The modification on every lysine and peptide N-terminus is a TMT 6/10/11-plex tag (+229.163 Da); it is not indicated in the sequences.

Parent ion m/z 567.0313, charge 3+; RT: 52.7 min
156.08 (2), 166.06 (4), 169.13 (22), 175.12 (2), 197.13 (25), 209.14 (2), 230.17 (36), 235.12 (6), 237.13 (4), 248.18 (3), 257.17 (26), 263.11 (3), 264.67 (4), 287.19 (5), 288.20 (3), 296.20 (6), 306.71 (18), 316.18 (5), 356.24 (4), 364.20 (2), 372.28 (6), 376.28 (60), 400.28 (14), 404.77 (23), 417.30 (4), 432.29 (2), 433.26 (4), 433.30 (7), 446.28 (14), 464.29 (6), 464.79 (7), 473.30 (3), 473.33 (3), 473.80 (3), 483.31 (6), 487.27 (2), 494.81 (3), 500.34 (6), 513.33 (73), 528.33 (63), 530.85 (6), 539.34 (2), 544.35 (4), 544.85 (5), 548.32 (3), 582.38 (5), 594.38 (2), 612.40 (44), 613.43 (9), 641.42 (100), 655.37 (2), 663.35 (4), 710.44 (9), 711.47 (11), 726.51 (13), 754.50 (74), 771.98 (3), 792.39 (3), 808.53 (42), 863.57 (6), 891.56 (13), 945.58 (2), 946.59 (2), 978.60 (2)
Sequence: GIQLIHPVVHK
Chance of being right: 0.99
Chemical formula: C74[13C]8H137N19[15N]2O17 | Theoretical neutral mass: 1698.0710 Da | Precursor mass error: +0.6 ppm | Explained intensity: 87% | Bonds covered: 10 of 10 | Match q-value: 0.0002 | Organism: Drosophila melanogaster | Observed mass: 1698.072 Da | Stretches of unproven order: none
Peak labels:
641.42: b4
754.50: b5
513.33: y2
528.33: b3
376.28: y1
612.40: y3
808.53: y5
230.17: intact tag
257.17: y2^2+
197.13: int PV
404.77: y5^2+
169.13: int PV-CO
306.71: y3^2+
400.28: b2
446.28: b6^2+
726.51: a5
891.56: b6
711.47: y4
613.43: a4
863.57: a6
235.12: int HP
372.28: a2
500.34: a3
296.20: int PVV
287.19: b1
237.13: int VH
433.26: int HPVV
356.24: y4^2+
544.35: b8^2+
494.81: b7^2+
473.80: y6^2+ isotope
473.30: y6^2+
209.14: int VH-CO
946.59: y6 isotope
945.58: y6

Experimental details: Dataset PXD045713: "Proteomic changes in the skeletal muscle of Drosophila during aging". The biological material was derived from Drosophila melanogaster. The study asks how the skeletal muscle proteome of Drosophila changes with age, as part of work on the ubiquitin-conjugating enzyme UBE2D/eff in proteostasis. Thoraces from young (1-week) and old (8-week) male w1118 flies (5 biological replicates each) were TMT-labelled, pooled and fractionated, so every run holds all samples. Recorded for this sample: run type: fraction series; strain: w1118; material: thorax (skeletal muscle), male; mixed conditions: age 1 week and 8 weeks; fraction: 11. Proteins were subjected to digestion with trypsin. These are HCD spectra acquired on Orbitrap Fusion.